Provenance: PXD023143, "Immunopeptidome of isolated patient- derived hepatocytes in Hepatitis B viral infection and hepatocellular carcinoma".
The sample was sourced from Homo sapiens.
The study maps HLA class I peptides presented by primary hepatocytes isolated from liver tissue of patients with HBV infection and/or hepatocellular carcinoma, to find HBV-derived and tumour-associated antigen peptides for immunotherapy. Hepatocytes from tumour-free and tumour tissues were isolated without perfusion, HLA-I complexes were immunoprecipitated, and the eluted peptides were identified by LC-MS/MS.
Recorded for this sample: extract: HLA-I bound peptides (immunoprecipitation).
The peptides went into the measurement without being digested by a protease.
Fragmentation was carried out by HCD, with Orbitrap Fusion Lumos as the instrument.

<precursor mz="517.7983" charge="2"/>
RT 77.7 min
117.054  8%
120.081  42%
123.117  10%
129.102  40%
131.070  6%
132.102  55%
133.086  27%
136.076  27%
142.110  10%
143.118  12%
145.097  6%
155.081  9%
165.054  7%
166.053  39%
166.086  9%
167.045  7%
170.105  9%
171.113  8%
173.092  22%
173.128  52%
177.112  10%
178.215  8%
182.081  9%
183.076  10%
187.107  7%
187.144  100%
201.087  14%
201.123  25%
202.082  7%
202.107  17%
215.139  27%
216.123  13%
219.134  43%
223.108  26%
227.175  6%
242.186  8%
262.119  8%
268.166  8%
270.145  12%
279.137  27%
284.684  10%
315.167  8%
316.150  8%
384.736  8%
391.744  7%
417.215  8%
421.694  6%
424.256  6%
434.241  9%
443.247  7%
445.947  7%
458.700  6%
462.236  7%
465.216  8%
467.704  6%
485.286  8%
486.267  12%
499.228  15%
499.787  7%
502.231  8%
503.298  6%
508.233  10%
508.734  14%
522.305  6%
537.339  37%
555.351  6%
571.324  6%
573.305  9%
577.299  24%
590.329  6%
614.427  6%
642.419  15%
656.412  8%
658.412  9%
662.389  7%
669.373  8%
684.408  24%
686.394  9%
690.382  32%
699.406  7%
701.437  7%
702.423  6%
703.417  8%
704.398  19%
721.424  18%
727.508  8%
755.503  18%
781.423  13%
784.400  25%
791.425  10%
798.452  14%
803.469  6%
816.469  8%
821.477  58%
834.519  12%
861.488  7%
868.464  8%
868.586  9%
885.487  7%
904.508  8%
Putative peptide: EAIKIFNSL 99%
Modified residues: none; Chemical formula: C48H79N11O14; Theoretical neutral mass: 1033.5808 Da; Precursor mass error: +1.2 ppm; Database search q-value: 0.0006; Stretches of unproven order: E1-A2, K4-I5
Peak identities: 132.102 y1; 219.134 y2; 721.424 y6; 201.087 b2; 555.351 b5; 702.423 b6; 816.469 b7; 201.123 y2-H2O; 315.167 y3-H2O; 316.150 y3-NH3; 462.236 y4-H2O; 703.417 y6-H2O; 704.398 y6-NH3; 183.076 b2-H2O; 424.256 b4-H2O; 537.339 b5-H2O; 684.408 b6-H2O; 798.452 b7-H2O; 885.487 b8-H2O; 443.247 b8-H2O++; 173.092 a2; 503.298 int. KIFN; 120.081 F immonium